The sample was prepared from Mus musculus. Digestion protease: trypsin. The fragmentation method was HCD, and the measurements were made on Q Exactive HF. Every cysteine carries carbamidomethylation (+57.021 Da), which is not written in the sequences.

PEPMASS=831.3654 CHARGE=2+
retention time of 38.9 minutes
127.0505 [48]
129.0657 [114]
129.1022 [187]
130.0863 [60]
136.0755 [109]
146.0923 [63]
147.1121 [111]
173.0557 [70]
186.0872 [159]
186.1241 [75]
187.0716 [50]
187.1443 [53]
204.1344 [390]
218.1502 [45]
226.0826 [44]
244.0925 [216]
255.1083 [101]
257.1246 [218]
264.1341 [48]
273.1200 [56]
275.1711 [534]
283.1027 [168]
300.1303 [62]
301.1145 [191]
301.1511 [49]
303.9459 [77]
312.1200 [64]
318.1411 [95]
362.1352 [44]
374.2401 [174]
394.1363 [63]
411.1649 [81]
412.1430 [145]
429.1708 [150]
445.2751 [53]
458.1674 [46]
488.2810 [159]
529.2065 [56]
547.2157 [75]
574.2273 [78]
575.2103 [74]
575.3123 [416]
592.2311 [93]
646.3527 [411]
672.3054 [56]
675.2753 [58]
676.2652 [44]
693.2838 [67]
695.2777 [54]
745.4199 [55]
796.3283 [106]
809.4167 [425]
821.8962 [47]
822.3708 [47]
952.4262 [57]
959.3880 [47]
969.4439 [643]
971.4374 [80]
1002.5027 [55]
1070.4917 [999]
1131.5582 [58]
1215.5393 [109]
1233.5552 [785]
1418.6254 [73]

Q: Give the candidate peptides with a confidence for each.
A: GDAGQYTCYASNVAGK
Confidence: 99%

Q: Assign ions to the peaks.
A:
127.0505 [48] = none
129.0657 [114] = internal-AG
129.1022 [187] = y1-18
130.0863 [60] = y1-17
136.0755 [109] = imm(Y)
146.0923 [63] = none
147.1121 [111] = y1
173.0557 [70] = b2
186.0872 [159] = internal-GQ
186.1241 [75] = y2-18
187.0716 [50] = internal-DA
187.1443 [53] = none
204.1344 [390] = y2
218.1502 [45] = none
226.0826 [44] = b3-18
244.0925 [216] = b3
255.1083 [101] = none
257.1246 [218] = internal-AGQ
264.1341 [48] = none
273.1200 [56] = a4
275.1711 [534] = y3
283.1027 [168] = b4-18
300.1303 [62] = none
301.1145 [191] = b4
301.1511 [49] = internal-SNV
303.9459 [77] = none
312.1200 [64] = none
318.1411 [95] = none
362.1352 [44] = none
374.2401 [174] = y4
394.1363 [63] = none
411.1649 [81] = b5-18
412.1430 [145] = b5-17
429.1708 [150] = b5
445.2751 [53] = none
458.1674 [46] = none
488.2810 [159] = y5
529.2065 [56] = none
547.2157 [75] = none
574.2273 [78] = b6-18
575.2103 [74] = b6-17
575.3123 [416] = y6
592.2311 [93] = b6
646.3527 [411] = y7
672.3054 [56] = y12-18^2+
675.2753 [58] = b7-18
676.2652 [44] = b7-17
693.2838 [67] = b7
695.2777 [54] = none
745.4199 [55] = none
796.3283 [106] = none
809.4167 [425] = y8
821.8962 [47] = none
822.3708 [47] = none
952.4262 [57] = y9-17
959.3880 [47] = none
969.4439 [643] = y9
971.4374 [80] = none
1002.5027 [55] = none
1070.4917 [999] = y10
1131.5582 [58] = none
1215.5393 [109] = y11-18
1233.5552 [785] = y11
1418.6254 [73] = y13

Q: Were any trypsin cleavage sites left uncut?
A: No missed sites.

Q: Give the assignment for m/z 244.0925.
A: m/z 244.0925 is assigned as b3, that is, the first 3 residues (GDA), charge 1+.

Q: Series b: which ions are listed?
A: b2, b3, b4, b5, b6 and b7.

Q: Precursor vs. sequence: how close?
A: Taking 831.3648 as the calculated m/z, the error equals +0.7 ppm.